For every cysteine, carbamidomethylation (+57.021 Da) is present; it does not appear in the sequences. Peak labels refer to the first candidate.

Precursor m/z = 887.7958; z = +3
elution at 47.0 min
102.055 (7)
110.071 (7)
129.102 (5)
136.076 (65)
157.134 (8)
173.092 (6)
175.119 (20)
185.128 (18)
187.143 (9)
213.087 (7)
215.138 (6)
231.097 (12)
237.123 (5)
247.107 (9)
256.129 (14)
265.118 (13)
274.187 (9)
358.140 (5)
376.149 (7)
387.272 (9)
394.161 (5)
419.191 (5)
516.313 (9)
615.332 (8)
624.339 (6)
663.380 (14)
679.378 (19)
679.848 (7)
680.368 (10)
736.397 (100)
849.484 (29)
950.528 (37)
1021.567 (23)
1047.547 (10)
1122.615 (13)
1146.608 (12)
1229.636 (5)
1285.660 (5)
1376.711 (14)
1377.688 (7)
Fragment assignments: 175.119 -> y1, 274.187 -> y2, 387.272 -> y3, 516.313 -> y4, 679.378 -> y5, 736.397 -> y6, 849.484 -> y7, 950.528 -> y8, 1021.567 -> y9, 1122.615 -> y10, 185.128 -> b2, 663.380 -> b6, 1047.547 -> b10, 1146.608 -> b11, 624.339 -> b12(2+), 1376.711 -> b13, 615.332 -> b12-18(2+), 679.848 -> b13-18(2+), 157.134 -> a2, 173.092 -> int TA, 187.143 -> int TI-28, 213.087 -> int TE-18, 215.138 -> int TI, 231.097 -> int TE, 237.123 -> int YT-28, 247.107 -> int YT-18, 256.129 -> int PTG, 265.118 -> int YT, 376.149 -> int TEY-18, 394.161 -> int TEY, 102.055 -> imm E, 110.071 -> imm H, 136.076 -> imm Y
ID: LAVELHPTGEVTEYTATIGYEIVR
Posterior probability: 0.99
Elemental formula: C120H189N29O39; Monoisotopic mass: 2660.3697 Da; Error: -1.6 ppm; Explained intensity: 93%; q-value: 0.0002; Order taken from the database: L1-A2, V3-H6, P7-E10

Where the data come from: The sample is from Salmo salar. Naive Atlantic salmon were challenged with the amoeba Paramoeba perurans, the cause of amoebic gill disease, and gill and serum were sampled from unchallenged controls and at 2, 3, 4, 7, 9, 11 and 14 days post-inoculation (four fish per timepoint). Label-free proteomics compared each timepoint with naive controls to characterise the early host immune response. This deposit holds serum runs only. Recorded for this sample: material: blood serum. The proteins were cleaved with trypsin. Precursors were fragmented using HCD; instrument: Q Exactive.